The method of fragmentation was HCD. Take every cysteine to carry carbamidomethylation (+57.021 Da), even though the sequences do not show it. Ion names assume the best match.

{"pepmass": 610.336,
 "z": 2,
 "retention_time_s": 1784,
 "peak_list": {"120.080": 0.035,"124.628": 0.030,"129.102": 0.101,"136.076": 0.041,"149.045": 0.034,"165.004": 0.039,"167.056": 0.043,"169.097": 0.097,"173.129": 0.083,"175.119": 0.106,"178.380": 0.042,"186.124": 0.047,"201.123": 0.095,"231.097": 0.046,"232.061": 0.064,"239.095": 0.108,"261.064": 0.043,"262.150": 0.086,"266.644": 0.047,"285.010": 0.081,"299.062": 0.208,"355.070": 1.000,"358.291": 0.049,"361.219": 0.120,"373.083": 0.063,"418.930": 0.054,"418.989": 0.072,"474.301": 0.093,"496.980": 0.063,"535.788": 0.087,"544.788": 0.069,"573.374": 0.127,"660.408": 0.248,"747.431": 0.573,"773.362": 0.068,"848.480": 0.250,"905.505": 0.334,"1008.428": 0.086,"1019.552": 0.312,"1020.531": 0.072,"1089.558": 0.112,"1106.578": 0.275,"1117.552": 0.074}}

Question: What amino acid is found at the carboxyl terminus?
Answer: Arginine [R].

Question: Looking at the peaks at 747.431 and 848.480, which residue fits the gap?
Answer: Spacing 101.049 -> threonine (T), residue mass 101.048.

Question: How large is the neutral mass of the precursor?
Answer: In daltons, 1218.657, from (m/z − 1.00728) × 2.

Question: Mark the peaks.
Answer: 175.119 y1 | 262.150 y2 | 361.219 y3 | 474.301 y4 | 573.374 y5 | 660.408 y6 | 747.431 y7 | 848.480 y8 | 905.505 y9 | 1019.552 y10 | 1106.578 y11 | 201.123 b2 | 1089.558 y11-NH3 | 544.788 y11-H2O²⁺ | 173.129 a2

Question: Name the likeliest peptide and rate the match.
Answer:
1) ISNGTSSVIVSR (prob. 0.99)